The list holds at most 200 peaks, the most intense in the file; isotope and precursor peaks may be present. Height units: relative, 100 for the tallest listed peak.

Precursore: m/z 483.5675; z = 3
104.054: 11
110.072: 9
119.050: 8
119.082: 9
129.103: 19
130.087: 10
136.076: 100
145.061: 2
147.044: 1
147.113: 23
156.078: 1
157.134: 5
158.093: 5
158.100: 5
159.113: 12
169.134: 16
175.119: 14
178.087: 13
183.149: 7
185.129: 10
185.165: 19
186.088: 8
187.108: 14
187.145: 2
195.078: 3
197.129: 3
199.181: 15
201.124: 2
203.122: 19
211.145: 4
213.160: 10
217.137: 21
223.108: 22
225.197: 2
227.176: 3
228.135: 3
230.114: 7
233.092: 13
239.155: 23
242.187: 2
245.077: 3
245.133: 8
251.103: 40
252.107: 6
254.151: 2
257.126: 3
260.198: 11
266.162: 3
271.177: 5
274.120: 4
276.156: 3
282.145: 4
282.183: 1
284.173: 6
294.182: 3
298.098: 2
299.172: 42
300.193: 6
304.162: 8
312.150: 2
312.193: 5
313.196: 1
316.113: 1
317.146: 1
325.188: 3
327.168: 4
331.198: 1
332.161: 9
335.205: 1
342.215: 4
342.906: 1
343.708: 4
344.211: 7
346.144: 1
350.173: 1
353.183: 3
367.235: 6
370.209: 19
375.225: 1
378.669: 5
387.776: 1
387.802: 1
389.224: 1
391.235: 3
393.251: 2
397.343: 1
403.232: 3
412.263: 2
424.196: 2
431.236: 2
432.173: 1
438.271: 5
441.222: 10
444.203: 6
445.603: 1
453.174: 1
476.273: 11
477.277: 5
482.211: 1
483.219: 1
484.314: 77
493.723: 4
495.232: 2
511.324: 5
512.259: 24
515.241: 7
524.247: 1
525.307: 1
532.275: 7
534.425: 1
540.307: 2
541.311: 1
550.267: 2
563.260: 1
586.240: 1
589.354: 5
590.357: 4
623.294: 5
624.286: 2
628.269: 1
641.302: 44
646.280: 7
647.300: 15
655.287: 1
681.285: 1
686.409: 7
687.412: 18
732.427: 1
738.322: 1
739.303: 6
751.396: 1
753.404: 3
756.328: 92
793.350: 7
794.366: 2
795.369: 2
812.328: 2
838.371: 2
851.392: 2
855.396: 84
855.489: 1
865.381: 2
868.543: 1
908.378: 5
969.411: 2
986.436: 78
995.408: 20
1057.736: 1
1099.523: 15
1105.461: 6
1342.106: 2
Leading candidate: YSVIMVDEAHER (very strong, 99%)
Chemical formula: C62H97N17O21S
Error: +2.8 ppm
Explained intensity: 53%
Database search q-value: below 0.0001
Interpreted peaks:
mz,ion
104.054,immonium M
110.072,immonium H
136.076,immonium Y
158.093,y1-17
159.113,SV-28 internal
175.119,y1
185.165,VI-28 internal
187.108,SV internal
213.160,VI internal
217.137,IM-28 internal
223.108,a2
233.092,b2-18
245.077,DE internal
245.133,IM internal
251.103,b2
252.107,b2 iso1
282.183,SVI-18 internal
300.193,SVI internal
304.162,y2
312.150,y5-18^2
316.113,DEA internal
332.161,b3-18
346.144,MVD internal
350.173,b3
378.669,y6^2
424.196,y3-17
431.236,SVIM internal
441.222,y3
453.174,DEAH internal
493.723,y8^2
495.232,y4-17
512.259,y4
550.267,y9^2
623.294,y5-18
641.302,y5
738.322,y6-18
739.303,y6-17
756.328,y6
838.371,y7-17
855.396,y7
969.411,y8-17
986.436,y8
1099.523,y9

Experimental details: The sample: organism: Treponema phagedenis; material: cell pellet. The digestion used trypsin. The data come from Q Exactive.